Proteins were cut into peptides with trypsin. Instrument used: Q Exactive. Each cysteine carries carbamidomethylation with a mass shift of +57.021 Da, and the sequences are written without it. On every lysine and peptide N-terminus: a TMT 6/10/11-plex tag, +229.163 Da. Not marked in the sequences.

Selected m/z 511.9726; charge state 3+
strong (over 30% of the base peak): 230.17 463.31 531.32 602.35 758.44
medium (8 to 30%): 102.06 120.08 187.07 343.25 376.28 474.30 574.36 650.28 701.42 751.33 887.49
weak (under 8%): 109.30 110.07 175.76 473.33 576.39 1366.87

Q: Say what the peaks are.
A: 376.28 = y1 +K | 463.31 = y2 +S | 576.39 = y3 +I | 343.25 = b1 +I | 474.30 = b2 +M | 531.32 = b3 +G | 602.35 = b4 +A | 701.42 = b5 +V | 758.44 = b6 +G | 887.49 = b7 +E | 574.36 = a4 | 187.07 = int GE | 102.06 = E immonium | 230.17 = whole tag

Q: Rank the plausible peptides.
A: IMGAVGEAISK
Estimated confidence: 99%